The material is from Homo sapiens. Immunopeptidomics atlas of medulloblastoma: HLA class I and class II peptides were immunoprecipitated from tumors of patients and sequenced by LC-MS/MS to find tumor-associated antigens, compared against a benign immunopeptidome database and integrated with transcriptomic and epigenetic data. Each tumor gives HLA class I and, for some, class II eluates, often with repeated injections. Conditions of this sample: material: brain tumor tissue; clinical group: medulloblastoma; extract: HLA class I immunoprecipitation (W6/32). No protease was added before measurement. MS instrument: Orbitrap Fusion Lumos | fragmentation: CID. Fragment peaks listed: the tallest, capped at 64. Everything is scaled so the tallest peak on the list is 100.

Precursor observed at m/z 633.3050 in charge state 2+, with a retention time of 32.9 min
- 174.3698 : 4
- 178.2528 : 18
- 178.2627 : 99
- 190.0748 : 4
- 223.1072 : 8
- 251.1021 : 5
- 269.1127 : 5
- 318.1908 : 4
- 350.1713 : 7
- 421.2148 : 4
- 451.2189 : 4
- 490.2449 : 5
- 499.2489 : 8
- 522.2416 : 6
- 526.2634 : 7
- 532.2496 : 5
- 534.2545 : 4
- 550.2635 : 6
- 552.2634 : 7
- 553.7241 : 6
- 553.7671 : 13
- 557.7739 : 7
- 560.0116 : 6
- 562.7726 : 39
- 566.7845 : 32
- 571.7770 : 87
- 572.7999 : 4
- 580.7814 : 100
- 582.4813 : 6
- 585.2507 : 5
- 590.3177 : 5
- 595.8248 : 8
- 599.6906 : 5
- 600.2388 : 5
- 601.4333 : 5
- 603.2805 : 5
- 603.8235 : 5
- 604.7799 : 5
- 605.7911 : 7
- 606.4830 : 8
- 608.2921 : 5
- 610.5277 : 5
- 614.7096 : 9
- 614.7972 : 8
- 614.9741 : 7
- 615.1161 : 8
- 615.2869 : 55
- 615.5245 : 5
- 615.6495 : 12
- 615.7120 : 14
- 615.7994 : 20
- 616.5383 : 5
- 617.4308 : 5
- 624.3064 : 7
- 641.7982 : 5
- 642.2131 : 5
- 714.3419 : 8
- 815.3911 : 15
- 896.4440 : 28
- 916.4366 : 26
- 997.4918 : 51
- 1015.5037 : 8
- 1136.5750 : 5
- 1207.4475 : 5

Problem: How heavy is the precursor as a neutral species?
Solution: Taking the proton mass 1.00728 off the m/z and then multiplying by 2 gives 1264.595 Da.

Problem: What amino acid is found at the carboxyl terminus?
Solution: Serine (S)

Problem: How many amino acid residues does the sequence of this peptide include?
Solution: Number of residues: 11.

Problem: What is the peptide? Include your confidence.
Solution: SYVTTSTRTYS
Estimated probability: 99%
Other possibilities: none close

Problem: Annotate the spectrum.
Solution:
  223.11 a2
  251.10 b2
  269.11 y2
  350.17 b3
  451.22 b4
  490.24 b9-H2O++
  499.25 b9++
  526.26 y4
  534.25 b5-H2O
  552.26 b5
  571.78 b10-H2O++
  580.78 b10++
  714.34 y6
  815.39 y7
  896.44 b8
  916.44 y8
  997.49 b9
  1015.50 y9

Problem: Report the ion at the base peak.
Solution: The peak at m/z 580.7814 comes from b10++, that is, the first 10 residues (SYVTTSTRTY), charge 2+.